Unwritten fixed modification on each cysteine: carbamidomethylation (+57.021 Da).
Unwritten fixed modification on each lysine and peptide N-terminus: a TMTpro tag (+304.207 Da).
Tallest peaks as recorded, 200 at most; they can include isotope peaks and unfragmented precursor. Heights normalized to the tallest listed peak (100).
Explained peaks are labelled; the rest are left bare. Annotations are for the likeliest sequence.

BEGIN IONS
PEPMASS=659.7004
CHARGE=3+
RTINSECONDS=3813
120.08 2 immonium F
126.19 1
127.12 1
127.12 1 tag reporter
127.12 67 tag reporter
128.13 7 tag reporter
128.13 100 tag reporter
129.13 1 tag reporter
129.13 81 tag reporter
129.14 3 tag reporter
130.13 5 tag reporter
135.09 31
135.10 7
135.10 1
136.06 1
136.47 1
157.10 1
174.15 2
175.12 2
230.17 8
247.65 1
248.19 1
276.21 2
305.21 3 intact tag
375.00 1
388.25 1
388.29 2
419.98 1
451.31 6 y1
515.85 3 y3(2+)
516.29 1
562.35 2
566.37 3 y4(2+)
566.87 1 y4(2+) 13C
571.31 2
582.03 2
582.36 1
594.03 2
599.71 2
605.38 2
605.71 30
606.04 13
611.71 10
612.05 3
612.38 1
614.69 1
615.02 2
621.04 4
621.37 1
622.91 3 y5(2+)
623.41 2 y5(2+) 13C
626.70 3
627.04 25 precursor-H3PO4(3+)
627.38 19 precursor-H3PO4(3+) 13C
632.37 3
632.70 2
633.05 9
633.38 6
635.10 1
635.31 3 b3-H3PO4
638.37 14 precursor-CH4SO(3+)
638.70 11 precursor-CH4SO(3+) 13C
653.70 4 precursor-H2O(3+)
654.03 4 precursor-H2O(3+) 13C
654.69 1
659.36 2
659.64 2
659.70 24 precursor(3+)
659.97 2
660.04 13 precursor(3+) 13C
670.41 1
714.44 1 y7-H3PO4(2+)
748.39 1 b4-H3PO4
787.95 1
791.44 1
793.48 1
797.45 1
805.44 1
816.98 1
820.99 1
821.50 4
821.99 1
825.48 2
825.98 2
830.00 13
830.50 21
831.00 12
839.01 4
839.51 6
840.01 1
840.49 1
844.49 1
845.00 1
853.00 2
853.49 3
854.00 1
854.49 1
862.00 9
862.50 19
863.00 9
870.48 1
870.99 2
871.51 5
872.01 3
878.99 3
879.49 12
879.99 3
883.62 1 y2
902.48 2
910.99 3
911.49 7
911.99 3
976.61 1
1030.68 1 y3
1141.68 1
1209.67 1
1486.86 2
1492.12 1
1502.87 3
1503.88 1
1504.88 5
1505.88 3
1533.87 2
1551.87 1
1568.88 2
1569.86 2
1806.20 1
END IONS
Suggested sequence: M(+15.99)NS(+79.97)LTFKK
Probability: 0.99
Modifications: oxidation on M1 and phosphorylation on S3
Calculated monoisotopic mass: 1976.0988 Da
Precursor error: -9.8 ppm
Intensity explained: 53%
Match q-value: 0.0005
Precursor neutral mass: 1976.079 Da
Residues whose order the peaks leave open: M1-S3

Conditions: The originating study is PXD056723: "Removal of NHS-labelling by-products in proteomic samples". The study's record names Homo sapiens and Bos taurus. Proteolytic enzyme: trypsin. These are HCD spectra acquired on Orbitrap Ascend.